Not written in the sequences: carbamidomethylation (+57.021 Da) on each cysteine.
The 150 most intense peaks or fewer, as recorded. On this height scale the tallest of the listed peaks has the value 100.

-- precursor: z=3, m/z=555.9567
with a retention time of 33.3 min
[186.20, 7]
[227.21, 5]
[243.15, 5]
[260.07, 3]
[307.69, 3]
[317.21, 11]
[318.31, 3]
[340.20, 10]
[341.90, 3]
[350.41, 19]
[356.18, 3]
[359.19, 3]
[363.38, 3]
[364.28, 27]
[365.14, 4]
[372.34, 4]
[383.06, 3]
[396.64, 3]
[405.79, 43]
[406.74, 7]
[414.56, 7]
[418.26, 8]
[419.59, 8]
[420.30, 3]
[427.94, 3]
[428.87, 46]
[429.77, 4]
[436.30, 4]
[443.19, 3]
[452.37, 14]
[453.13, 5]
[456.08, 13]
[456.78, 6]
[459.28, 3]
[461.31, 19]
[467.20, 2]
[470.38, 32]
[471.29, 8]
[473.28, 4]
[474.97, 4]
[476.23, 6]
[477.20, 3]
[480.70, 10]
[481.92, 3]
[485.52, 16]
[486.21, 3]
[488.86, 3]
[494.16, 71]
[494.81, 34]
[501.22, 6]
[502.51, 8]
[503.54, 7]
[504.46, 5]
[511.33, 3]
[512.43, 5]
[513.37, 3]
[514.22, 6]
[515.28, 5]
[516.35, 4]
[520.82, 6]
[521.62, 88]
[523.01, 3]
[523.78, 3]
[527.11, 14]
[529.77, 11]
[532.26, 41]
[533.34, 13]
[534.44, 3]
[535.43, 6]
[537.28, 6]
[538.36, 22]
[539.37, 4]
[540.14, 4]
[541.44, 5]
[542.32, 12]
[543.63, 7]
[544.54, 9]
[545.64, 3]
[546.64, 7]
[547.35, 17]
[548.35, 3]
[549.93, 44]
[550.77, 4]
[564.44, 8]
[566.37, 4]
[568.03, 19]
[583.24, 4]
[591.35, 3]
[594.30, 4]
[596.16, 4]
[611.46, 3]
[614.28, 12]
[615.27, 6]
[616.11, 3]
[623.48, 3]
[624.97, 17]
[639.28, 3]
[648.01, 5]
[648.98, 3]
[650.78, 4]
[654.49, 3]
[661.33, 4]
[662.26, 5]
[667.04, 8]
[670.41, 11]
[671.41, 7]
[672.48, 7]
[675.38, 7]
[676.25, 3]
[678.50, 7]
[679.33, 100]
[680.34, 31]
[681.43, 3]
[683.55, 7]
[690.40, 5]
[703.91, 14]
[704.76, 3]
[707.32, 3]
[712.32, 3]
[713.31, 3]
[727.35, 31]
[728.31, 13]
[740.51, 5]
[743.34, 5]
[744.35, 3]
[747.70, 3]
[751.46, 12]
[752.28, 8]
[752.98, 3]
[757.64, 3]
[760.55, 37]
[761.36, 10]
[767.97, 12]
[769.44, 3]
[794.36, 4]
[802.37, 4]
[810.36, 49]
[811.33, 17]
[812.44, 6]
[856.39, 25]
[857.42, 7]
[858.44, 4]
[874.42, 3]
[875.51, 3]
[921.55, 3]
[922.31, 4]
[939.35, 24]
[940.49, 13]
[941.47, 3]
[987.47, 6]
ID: GKN[+0.9840]AELLEMFNTGLK, probability 95%
Modified residues: deamidation on N3 | Molecular formula: C73H120N18O24S | Intensity explained: 53% | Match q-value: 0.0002
Ion assignments: 317.21 = y3, 340.20 = y6^2+, 364.28 = b7^2+, 405.79 = y7^2+, 418.26 = y4, 428.87 = b8^2+, 461.31 = y8-18^2+, 470.38 = y8^2+, 494.16 = b9^2+, 501.22 = b5, 527.11 = y9^2+, 532.26 = y5, 533.34 = y5 M+1, 549.93 = p-18^3+, 568.03 = b10^2+, 614.28 = b6, 615.27 = b6 M+1, 624.97 = b11^2+, 679.33 = y6, 680.34 = y6 M+1, 703.91 = b13^2+, 727.35 = b7, 728.31 = b7 M+1, 751.46 = b14-18^2+, 760.55 = b14^2+, 810.36 = y7, 811.33 = y7 M+1, 856.39 = b8, 857.42 = b8 M+1, 939.35 = y8, 940.49 = y8 M+1, 987.47 = b9

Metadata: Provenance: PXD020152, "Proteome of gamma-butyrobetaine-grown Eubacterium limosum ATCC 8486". Taxonomy: Eubacterium limosum. Experimental condition: strain: ATCC 8486; genome: CP019962.1; material: cells; treatment: gamma-butyrobetaine as growth substrate; dose: 50 mM; medium: defined anaerobic low salt medium. The protease used was trypsin. The measurements were made on Orbitrap Fusion. Fragment tolerance: 0.5 m/z.